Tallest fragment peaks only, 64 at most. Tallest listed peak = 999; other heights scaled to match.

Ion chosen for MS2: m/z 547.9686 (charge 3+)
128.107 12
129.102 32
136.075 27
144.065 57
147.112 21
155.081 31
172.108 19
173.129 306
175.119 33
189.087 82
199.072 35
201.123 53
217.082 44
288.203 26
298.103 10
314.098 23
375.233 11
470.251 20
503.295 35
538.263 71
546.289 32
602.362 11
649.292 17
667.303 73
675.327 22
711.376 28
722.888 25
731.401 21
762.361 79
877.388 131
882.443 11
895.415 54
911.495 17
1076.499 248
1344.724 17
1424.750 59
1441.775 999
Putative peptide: SIPVRKDDEVQVTR, confident, 99%
Elemental formula: C69H120N22O24
Theoretical neutral mass: 1640.8846 Da
Matched intensity: 57%
Bonds covered: 7 of 13
Taxon: Nematostella vectensis
Precursor neutral mass: 1640.884 Da
Residues whose order the peaks leave open: S1-I2, V4-D8, V12-T13
Fragment matches:
173.129 a2
175.119 y1
201.123 b2
375.233 y3
503.295 y4
602.362 y5
711.376 internal-PVRKDD
731.401 y6
911.495 b8
1344.724 y11
1424.750 y12-NH3
1441.775 y12

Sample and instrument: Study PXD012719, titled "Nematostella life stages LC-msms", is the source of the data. Sample organism: Nematostella vectensis. Proteolytic enzyme: trypsin. Acquisition instrument: Q Exactive. Fragments with a clear isotope pattern were recalculated as singly charged ions.